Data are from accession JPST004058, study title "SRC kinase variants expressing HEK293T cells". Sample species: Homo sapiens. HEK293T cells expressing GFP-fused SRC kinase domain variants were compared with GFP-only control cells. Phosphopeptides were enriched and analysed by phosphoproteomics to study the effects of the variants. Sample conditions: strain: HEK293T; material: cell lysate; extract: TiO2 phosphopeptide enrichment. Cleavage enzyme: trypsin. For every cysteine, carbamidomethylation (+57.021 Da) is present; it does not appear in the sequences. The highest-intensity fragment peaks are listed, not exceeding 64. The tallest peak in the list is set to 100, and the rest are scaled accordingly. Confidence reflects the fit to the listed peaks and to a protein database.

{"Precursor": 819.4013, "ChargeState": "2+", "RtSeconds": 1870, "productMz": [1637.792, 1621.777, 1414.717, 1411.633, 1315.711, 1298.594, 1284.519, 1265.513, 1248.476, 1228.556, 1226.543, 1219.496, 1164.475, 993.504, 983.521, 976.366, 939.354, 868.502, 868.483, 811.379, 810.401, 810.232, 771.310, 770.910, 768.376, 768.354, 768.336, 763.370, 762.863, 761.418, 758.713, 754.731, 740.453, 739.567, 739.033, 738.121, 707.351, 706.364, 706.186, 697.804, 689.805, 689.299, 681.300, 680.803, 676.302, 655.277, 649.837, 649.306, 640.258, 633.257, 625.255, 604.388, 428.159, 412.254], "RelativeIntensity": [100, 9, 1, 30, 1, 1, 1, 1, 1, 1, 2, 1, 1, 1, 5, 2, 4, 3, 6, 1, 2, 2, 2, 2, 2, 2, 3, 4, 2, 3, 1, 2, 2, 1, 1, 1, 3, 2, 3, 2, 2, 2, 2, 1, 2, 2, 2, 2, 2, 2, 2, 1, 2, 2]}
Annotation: 412.254 [b4] | 633.257 [b10++] | 649.306 [y10++] | 655.277 [b5] | 680.803 [b11-H2O++] | 681.300 [b11-NH3++] | 689.805 [b11++] | 697.804 [y11-NH3++] | 762.863 [y12++] | 810.401 [precursor-H2O++] | 868.483 [y7] | 983.521 [y8] | 1164.475 [b9] | 1226.543 [y9] | 1248.476 [b10-NH3] | 1265.513 [b10] | 1411.633 [y11] | 1637.792 [precursor]
Best candidate: LLNAY(ph)DEHQTLLK (very high)
PTMs: phosphorylation on Y5; Chemical formula: C70H113N18O25P; Bonds covered: 9 of 12; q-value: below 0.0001; Protein: Pre-mRNA-processing factor 39 (PRPF39, Q86UA1); Taxon: Homo sapiens; Neutral mass: 1636.788 Da; Order not fixed by the main ion series: E7-Q9, L12-K13